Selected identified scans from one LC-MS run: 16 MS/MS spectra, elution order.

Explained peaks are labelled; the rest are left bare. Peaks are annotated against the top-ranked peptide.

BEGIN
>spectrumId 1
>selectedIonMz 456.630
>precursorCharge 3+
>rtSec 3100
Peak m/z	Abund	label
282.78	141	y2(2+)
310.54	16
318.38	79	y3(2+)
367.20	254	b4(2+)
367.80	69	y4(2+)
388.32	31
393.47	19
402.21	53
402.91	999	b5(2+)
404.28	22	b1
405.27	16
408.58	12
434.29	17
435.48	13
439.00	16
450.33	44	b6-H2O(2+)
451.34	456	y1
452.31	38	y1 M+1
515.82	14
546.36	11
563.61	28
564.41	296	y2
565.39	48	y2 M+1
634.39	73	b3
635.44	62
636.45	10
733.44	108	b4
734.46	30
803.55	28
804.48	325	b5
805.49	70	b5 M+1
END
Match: [+304.2071]-VTEVALK[+304.2071], 0.85
Modifications: a TMTpro tag on the N-terminus and a TMTpro tag on K7
Monoisotopic mass: 1366.8681 Da
Explained intensity: 89%
Bond coverage: 5 of 6

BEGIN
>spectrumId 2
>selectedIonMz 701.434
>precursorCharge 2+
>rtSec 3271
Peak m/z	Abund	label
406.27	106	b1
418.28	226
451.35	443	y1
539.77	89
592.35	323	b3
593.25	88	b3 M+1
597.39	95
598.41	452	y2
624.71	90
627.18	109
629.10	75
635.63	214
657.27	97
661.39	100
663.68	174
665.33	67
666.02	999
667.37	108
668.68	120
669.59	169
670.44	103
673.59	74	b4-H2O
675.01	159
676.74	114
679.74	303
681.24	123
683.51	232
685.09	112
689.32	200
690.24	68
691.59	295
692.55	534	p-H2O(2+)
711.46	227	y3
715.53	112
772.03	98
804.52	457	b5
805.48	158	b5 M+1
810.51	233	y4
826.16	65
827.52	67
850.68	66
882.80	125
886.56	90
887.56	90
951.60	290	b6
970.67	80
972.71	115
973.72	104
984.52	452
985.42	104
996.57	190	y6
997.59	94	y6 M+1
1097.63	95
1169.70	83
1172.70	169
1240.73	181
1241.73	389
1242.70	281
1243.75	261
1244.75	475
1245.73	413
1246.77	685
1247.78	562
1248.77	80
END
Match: [+304.2071]-TGEVIFK[+304.2071], 0.99
Modifications: a TMTpro tag on the N-terminus and a TMTpro tag on K7
Monoisotopic mass: 1400.8524 Da
Explained intensity: 27%
Bond coverage: 5 of 6

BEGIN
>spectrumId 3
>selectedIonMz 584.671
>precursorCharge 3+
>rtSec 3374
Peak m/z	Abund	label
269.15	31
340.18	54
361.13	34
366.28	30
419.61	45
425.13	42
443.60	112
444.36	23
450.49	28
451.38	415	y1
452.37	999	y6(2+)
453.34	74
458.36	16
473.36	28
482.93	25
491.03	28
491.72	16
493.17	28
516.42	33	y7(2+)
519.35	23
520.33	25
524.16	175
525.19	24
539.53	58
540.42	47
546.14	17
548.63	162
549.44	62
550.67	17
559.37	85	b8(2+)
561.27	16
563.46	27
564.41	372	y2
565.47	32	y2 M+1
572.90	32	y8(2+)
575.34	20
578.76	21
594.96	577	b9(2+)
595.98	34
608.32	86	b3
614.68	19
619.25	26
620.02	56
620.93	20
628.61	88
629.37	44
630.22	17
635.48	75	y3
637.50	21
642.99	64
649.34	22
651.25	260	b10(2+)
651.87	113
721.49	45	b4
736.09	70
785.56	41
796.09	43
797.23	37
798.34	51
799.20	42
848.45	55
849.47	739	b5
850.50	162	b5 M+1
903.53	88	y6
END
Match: [+304.2071]-GMDLQPGNALK[+304.2071], 0.99
Modifications: a TMTpro tag on the N-terminus and a TMTpro tag on K11
Monoisotopic mass: 1750.9897 Da
Explained intensity: 65%
Bond coverage: 6 of 10

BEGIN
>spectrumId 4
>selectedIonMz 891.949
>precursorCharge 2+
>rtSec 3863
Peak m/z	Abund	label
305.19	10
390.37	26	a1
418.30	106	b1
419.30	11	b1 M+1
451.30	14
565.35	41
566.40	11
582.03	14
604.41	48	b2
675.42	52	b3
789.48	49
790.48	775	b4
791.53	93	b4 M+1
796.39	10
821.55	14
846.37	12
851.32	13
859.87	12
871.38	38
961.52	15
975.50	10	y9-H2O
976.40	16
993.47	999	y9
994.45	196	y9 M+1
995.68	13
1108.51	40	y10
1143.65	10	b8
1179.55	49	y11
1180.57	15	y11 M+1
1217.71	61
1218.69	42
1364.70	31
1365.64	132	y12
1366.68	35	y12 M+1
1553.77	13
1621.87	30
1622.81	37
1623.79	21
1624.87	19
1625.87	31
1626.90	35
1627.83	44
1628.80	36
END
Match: [+304.2071]-LWADPGAQAC[+57.0215]FSR, 0.90
Modifications: a TMTpro tag on the N-terminus and carbamidomethylation on C10
Monoisotopic mass: 1781.8844 Da
Explained intensity: 79%
Bond coverage: 5 of 12

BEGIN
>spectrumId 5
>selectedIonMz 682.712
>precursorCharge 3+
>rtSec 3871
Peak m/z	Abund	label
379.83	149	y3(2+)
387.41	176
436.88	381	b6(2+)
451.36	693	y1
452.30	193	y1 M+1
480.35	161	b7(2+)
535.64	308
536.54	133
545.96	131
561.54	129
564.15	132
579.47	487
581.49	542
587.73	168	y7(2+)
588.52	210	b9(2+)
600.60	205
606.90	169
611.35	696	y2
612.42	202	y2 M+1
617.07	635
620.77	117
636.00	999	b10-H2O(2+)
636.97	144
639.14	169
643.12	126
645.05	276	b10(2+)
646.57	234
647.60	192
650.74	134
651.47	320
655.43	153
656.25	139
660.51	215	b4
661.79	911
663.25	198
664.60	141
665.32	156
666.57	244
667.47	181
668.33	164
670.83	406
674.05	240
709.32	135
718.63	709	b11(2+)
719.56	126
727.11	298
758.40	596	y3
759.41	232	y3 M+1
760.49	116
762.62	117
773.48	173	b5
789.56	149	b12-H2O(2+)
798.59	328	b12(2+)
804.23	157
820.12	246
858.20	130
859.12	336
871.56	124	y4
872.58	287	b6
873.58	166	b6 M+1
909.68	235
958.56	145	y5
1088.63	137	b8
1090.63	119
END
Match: [+304.2071]-AANVLVSESLM[+15.9949]C[+57.0215]K[+304.2071], 0.99
Modifications: a TMTpro tag on the N-terminus, oxidation on M11, carbamidomethylation on C12 and a TMTpro tag on K13
Monoisotopic mass: 2045.1146 Da
Explained intensity: 44%
Bond coverage: 9 of 12

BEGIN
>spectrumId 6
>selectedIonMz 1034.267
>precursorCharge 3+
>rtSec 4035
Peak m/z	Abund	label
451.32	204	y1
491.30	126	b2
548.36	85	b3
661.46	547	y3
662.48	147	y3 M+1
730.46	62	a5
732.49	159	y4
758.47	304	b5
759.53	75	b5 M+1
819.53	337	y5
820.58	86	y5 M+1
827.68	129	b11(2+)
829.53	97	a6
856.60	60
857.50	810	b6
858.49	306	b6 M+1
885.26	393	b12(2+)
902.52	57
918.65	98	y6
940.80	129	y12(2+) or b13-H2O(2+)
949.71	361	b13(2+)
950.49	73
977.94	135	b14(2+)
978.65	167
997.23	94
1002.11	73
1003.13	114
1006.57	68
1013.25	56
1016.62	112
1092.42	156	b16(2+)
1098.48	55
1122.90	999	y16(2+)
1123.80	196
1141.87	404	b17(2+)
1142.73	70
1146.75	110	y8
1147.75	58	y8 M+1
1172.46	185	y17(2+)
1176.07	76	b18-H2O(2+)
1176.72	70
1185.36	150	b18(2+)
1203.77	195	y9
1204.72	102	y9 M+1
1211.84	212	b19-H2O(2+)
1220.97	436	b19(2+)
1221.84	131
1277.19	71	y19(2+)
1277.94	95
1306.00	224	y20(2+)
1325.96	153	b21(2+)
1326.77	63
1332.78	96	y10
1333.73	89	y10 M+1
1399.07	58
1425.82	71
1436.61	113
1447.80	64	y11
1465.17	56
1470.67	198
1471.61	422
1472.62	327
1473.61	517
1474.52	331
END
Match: [+304.2071]-GEGPIVPAPVK[+304.2071]DEGPMVSAPIK[+304.2071], 0.99
Modifications: a TMTpro tag on the N-terminus, a TMTpro tag on K11 and a TMTpro tag on K22
Monoisotopic mass: 3099.7824 Da
Explained intensity: 70%
Bond coverage: 13 of 21

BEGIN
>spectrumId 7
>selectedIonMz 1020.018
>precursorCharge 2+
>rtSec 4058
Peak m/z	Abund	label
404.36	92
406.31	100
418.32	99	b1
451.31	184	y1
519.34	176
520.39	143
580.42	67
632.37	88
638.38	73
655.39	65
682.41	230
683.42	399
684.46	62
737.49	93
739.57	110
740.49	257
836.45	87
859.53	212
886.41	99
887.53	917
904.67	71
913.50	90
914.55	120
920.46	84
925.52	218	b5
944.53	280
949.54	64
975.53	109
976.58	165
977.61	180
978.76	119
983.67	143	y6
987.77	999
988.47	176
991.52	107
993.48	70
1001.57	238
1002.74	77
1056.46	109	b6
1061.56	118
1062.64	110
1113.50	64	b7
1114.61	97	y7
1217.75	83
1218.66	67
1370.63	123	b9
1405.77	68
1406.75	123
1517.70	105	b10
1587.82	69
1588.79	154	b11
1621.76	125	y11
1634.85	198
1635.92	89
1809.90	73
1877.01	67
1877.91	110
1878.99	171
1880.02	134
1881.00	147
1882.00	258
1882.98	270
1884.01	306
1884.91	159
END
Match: [+304.2071]-LC[+57.0215]SMEMGQEFAK[+304.2071], 0.90
Modifications: a TMTpro tag on the N-terminus, carbamidomethylation on C2 and a TMTpro tag on K12
Monoisotopic mass: 2038.0183 Da
Explained intensity: 14%
Bond coverage: 7 of 11

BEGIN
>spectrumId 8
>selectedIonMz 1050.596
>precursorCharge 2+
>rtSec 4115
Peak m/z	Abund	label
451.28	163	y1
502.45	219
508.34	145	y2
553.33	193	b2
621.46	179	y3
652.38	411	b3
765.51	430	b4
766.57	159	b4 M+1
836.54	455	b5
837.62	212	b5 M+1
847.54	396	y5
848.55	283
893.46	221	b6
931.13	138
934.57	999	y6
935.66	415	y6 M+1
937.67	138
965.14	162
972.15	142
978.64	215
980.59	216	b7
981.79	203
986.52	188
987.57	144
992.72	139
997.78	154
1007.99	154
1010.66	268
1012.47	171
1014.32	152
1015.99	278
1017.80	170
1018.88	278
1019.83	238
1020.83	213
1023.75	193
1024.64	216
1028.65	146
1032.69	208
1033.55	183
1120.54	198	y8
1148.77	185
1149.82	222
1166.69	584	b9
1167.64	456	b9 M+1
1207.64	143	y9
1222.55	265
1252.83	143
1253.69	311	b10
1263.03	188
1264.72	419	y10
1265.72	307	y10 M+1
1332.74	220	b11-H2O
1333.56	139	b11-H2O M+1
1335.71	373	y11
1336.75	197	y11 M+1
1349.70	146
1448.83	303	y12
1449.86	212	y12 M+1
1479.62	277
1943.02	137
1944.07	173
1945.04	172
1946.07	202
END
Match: [+304.2071]-TFVLAGSADSPELGK[+304.2071], 0.99
Modifications: a TMTpro tag on the N-terminus and a TMTpro tag on K15
Monoisotopic mass: 2099.1760 Da
Explained intensity: 54%
Bond coverage: 11 of 14

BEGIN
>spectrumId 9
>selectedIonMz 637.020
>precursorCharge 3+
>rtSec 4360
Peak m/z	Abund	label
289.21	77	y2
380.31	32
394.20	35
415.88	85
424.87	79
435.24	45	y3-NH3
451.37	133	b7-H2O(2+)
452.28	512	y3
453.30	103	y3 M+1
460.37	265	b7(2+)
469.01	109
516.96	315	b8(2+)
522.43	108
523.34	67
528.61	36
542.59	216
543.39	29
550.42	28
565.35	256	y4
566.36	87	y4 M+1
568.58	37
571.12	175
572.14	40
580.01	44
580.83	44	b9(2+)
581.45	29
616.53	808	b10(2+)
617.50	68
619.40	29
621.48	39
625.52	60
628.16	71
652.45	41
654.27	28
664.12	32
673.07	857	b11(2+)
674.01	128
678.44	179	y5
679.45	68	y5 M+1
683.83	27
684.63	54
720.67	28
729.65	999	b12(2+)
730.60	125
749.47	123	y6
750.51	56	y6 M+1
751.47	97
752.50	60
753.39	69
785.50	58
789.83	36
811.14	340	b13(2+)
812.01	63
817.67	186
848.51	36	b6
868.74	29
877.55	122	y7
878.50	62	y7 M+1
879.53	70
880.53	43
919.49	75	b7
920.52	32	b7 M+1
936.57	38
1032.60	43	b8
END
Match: [+304.2071]-ADANTAAIQAILYNR, 0.99
Modifications: a TMTpro tag on the N-terminus
Monoisotopic mass: 1908.0390 Da
Explained intensity: 68%
Bond coverage: 8 of 14

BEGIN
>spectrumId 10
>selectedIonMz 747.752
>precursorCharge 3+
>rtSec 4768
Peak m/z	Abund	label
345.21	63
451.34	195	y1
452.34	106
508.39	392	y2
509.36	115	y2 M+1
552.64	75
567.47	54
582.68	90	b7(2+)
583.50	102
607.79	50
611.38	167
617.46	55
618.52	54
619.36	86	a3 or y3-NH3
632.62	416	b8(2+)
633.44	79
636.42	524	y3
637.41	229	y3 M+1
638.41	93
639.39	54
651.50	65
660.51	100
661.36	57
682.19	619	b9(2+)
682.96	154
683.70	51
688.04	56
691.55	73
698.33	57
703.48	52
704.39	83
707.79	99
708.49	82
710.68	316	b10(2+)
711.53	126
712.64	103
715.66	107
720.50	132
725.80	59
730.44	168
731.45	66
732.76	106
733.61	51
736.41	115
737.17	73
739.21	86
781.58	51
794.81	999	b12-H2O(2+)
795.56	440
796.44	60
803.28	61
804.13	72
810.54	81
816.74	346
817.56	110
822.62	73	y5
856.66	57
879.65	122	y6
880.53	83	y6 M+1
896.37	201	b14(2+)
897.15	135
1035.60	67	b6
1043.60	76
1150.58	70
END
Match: [+304.2071]-TLQQMEEVVGSVQGK[+304.2071], 0.90
Modifications: a TMTpro tag on the N-terminus and a TMTpro tag on K15
Monoisotopic mass: 2240.2332 Da
Explained intensity: 49%
Bond coverage: 8 of 14

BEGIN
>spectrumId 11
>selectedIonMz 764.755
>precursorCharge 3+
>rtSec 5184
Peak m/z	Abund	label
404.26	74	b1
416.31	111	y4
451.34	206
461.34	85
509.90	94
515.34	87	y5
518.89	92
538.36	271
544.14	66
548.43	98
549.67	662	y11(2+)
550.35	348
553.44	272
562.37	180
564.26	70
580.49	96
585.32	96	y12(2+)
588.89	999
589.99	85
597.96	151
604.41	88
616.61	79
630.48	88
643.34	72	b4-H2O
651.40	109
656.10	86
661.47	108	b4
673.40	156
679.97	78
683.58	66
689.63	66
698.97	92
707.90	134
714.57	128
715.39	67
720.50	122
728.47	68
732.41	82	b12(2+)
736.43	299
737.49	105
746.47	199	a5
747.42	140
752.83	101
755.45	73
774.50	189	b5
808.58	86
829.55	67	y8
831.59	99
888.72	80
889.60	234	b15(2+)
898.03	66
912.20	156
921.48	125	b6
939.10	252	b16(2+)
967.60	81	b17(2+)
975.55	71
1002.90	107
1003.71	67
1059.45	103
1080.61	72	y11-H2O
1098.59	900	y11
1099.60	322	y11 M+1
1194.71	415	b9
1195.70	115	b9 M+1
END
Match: [+304.2071]-VVGTIFDSAPGDSNLVGALR, 0.90
Modifications: a TMTpro tag on the N-terminus
Monoisotopic mass: 2291.2446 Da
Explained intensity: 41%
Bond coverage: 10 of 19

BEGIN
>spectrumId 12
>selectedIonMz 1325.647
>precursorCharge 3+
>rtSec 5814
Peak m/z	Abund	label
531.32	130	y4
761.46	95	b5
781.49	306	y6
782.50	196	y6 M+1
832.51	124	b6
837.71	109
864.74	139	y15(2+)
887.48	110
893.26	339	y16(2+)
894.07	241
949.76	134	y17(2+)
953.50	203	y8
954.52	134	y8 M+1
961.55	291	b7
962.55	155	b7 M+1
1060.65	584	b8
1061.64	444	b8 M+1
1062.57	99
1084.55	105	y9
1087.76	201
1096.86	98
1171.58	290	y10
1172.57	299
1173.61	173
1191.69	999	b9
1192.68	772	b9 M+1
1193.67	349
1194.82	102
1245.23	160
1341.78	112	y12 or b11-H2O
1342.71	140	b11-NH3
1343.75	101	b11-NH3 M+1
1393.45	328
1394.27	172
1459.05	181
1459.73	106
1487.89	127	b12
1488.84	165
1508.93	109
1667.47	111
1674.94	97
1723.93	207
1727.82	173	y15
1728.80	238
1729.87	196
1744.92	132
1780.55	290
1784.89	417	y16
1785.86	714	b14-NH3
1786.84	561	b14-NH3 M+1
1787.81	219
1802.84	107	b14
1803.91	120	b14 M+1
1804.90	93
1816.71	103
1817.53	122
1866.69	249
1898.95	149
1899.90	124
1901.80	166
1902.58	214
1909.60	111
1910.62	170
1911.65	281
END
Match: [+304.2071]-IAGTNAEVMPAQWEFQIGPC[+57.0215]EGISMGDHLWVAR, 0.99
Modifications: a TMTpro tag on the N-terminus and carbamidomethylation on C20
Monoisotopic mass: 3973.9238 Da
Explained intensity: 56%
Bond coverage: 15 of 32

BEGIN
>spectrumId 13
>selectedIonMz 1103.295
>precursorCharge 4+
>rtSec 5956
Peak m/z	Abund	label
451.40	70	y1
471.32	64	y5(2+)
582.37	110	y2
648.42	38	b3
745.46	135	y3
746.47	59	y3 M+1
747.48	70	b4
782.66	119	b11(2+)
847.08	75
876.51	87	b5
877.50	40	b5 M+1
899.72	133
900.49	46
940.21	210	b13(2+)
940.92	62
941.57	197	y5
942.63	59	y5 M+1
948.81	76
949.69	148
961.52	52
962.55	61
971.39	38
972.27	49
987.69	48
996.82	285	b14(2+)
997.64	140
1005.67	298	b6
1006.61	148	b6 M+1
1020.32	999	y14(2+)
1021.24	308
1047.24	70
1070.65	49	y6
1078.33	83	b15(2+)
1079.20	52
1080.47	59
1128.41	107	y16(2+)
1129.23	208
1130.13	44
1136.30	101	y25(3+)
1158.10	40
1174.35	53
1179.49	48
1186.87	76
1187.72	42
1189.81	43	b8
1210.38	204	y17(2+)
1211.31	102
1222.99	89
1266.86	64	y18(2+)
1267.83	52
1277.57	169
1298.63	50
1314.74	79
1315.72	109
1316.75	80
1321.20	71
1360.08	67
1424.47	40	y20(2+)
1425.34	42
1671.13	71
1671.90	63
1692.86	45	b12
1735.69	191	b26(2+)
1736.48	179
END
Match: [+304.2071]-VLMVEEPSM[+15.9949]NLEWLYGC[+57.0215]PPPYHTFEEPVYMK[+304.2071], 0.98
Modifications: a TMTpro tag on the N-terminus, oxidation on M9, carbamidomethylation on C17 and a TMTpro tag on K31
Monoisotopic mass: 4409.1418 Da
Explained intensity: 55%
Bond coverage: 16 of 30

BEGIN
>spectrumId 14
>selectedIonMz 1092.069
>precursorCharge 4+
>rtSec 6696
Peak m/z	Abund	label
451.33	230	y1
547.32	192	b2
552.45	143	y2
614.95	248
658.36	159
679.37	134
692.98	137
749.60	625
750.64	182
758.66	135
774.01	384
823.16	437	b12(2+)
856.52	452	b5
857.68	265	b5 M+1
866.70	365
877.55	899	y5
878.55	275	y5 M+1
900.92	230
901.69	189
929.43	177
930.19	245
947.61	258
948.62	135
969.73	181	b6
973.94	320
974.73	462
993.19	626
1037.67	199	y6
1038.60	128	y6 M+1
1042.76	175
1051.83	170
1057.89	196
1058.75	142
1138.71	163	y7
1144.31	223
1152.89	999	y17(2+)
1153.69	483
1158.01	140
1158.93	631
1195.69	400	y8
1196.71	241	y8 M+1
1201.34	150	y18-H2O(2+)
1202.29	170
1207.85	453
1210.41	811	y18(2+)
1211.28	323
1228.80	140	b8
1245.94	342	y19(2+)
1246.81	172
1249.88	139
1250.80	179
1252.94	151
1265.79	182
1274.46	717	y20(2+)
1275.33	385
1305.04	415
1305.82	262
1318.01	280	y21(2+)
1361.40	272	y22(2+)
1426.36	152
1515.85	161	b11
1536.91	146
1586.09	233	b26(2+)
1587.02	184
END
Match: [+304.2071]-LEPLVLQMSSLESSGADPDWQELQIVGTC[+57.0215]PDITK[+304.2071], 0.99
Modifications: a TMTpro tag on the N-terminus, carbamidomethylation on C29 and a TMTpro tag on K34
Monoisotopic mass: 4364.2417 Da
Explained intensity: 44%
Bond coverage: 17 of 33

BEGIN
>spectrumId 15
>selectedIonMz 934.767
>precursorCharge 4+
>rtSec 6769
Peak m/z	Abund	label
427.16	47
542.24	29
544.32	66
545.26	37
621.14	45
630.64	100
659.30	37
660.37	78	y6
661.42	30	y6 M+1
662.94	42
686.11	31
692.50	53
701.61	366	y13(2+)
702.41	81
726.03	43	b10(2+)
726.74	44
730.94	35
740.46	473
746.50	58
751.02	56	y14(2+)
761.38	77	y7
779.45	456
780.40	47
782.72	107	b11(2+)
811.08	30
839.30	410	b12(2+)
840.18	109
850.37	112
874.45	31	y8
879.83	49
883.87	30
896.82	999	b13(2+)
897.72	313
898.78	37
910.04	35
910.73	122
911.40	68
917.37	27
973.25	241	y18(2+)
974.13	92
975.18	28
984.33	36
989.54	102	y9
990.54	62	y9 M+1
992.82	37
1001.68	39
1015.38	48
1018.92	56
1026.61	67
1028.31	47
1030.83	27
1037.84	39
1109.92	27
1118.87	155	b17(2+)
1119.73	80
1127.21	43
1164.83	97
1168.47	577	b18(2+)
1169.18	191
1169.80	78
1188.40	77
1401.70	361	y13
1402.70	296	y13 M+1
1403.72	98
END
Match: [+304.2071]-LERPLVDLPLLLDPPSYVPDTVDLTDDALAR, 0.90
Modifications: a TMTpro tag on the N-terminus
Monoisotopic mass: 3735.0307 Da
Explained intensity: 51%
Bond coverage: 10 of 30

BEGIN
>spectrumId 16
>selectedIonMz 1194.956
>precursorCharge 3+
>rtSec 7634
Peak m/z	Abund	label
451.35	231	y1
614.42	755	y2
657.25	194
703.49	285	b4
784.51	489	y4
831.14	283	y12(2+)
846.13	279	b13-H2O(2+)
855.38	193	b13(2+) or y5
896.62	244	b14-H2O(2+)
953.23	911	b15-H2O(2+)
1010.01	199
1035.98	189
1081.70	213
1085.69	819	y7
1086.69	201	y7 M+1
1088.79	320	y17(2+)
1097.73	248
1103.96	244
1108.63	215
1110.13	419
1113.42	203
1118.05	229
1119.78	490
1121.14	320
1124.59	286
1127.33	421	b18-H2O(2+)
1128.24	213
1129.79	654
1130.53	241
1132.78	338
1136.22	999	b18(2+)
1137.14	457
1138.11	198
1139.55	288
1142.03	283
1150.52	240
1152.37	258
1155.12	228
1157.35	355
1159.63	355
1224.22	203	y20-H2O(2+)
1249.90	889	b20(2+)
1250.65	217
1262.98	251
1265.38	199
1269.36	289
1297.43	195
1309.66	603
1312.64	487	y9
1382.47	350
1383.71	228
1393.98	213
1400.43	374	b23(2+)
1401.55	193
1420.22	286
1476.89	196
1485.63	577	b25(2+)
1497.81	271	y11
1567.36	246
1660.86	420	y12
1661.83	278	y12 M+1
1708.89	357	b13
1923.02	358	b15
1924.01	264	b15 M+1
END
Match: [+304.2071]-ISVVWNDDSSSTLTIYNANIDDAGIYK[+304.2071], 0.90
Modifications: a TMTpro tag on the N-terminus and a TMTpro tag on K27
Monoisotopic mass: 3581.8387 Da
Explained intensity: 50%
Bond coverage: 10 of 26

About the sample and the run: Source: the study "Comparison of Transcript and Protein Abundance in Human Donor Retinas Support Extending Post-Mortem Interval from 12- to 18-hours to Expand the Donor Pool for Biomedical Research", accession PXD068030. Sample species: Homo sapiens. Recorded for this sample: material: retina (macular punch inferior to fovea); mixed in multiplex: post-mortem interval 12 h and 18 h, 7 donors; fraction: high pH fraction 29% acetonitrile. Cleaved with trypsin. Fragmentation was carried out by CID, with Orbitrap Eclipse as the instrument. Low-resolution MS/MS; allow 0.5 m/z on fragment masses.